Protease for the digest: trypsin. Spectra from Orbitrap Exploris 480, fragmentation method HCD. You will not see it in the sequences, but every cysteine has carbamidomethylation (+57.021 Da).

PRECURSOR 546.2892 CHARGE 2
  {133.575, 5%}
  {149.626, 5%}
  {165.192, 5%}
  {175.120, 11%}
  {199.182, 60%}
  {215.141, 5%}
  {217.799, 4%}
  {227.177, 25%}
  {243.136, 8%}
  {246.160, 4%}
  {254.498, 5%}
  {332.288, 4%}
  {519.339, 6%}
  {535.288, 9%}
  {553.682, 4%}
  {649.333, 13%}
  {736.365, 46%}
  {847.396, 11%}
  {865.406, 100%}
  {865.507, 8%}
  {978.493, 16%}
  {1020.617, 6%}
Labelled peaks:
y1: 175.12
y5: 535.29
y6: 649.33
y7: 736.37
y8: 865.41
y9: 978.49
b2: 227.18
y8-H2O: 847.40
a2: 199.18
int(LE-CO): 215.14
int(LE): 243.14
Top candidate: LLESNSSSVR (99%)
Theoretical neutral mass: 1090.5619 Da; Precursor error: +1.8 ppm; Share of listed intensity explained: 85%; Bonds covered: 6 of 9; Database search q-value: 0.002; Measured neutral mass: 1090.564 Da